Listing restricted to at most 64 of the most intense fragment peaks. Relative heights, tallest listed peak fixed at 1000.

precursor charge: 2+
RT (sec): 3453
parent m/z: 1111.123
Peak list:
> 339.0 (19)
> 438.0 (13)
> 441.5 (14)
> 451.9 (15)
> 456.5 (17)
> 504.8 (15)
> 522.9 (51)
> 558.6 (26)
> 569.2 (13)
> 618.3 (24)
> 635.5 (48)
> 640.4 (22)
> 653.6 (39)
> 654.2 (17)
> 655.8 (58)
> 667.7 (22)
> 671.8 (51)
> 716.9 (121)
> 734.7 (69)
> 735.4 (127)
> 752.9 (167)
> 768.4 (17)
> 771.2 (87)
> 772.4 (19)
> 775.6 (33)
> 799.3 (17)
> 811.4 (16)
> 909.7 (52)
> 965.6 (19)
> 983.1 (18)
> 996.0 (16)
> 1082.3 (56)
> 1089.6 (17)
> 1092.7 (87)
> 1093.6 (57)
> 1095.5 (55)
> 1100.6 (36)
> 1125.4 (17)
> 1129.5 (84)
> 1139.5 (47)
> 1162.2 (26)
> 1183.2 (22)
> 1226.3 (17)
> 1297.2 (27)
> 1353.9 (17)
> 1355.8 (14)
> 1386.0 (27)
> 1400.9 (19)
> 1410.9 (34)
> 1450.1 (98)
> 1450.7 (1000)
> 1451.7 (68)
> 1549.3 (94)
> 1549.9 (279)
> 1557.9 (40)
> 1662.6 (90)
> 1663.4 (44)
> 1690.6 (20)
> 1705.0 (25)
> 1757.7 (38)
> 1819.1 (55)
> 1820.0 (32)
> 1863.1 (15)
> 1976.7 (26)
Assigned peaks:
811.4,y7
1139.5,y10 +TNL
1450.7,y13 +PDV
1549.9,y14 +V
775.6,y14++
1662.6,y15 +I
1819.1,y17 +GV
771.2,b8
1410.9,b14
1557.9,b15 +F
1705.0,b16 +F
716.9,y13-H2O++
1757.7,b17-H2O
772.4,b8 iso1
1451.7,y13 iso1
1663.4,y15 iso1
1820.0,y17 iso1
Rank 1: TTTVGVIVPDVTNLFFASLAR (0.99)
PTMs: none | Formula: C102H165N25O30 | Calculated monoisotopic mass: 2220.2154 Da | Backbone bonds with an ion: 8 of 20 | Source protein: Catabolite control protein A (C8U37_109115, A0A2T5IKK2) | Location: 63-83 | Taxon: Trichococcus patagoniensis | Residues whose order the peaks leave open: T1-V4, G5-V6, P9-V11, T12-L14, A17-R21

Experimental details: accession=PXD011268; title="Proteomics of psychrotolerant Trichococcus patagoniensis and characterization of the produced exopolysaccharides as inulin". Taxonomy: Trichococcus patagoniensis. Experimental condition: strain: DSM 18806T; material: cells; treatment: growth at 30 °C; extract: French press lysate, in-gel tryptic digest; fraction: gel slice b. Proteolytic enzyme: trypsin. Recorded with CID fragmentation (instrument: LTQ Orbitrap). Fragment masses are of low resolution, good to about 0.5 m/z.